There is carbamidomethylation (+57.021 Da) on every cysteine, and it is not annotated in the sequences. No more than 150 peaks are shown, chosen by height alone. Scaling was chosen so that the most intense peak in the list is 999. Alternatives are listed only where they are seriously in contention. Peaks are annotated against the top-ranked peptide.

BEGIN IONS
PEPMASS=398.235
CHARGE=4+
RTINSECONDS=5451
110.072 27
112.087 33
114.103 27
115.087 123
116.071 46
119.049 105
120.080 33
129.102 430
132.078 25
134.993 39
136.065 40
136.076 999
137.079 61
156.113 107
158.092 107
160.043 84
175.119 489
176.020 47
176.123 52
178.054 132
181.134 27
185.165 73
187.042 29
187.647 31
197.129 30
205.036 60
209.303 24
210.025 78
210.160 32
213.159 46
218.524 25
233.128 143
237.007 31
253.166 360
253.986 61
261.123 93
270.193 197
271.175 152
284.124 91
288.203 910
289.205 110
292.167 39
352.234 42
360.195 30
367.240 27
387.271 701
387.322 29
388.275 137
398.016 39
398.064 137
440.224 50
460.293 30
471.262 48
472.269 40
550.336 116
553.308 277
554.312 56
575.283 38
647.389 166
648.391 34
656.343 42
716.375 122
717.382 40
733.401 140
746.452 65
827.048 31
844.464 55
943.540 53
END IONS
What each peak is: 136.076 is immonium Y, 288.203 is y2, 387.271 is y3, 175.119 is y1, 253.166 is b2-NH3, 553.308 is b5, 270.193 is b2, 647.389 is y5, 271.175 is y2-NH3, 233.128 is int(PY-CO), 388.275 is y3 isotope, 716.375 is b6, 550.336 is y4, 289.205 is y2 isotope, 158.092 is y1-NH3, 261.123 is int(PY), 284.124 is int(PAD), 185.165 is int(VL-CO), 746.452 is y6, 137.079 is immonium Y isotope, 554.312 is b5 isotope, 844.464 is b7, 943.540 is b8, 176.123 is y1 isotope, 440.224 is int(RPAD), 213.159 is int(VL), 717.382 is b6 isotope, 292.167 is int(YK), 575.283 is int(PADYK), 648.391 is y5 isotope, 112.087 is immonium R-NH3, 360.195 is int(VPY), 197.129 is int(VP), 367.240 is b3
Top hit: LRPADYKVPYVLR
Conf.: confident
Competing matches: none
Modifications: none | Cleavages seen: 10 of 12 | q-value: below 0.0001 | Protein: Uncharacterized protein (LtaPh_3663500, A0A640KWH9) | Position in protein: 32-44 | Neutral mass: 1588.911 Da | Order taken from the database: L1-R2, A4-D5

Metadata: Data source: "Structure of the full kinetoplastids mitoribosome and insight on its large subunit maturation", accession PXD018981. Organisms in this study: Leishmania tarentolae and Trypanosoma cruzi cruzi. For digestion, trypsin was used. Acquisition: HCD on Q Exactive.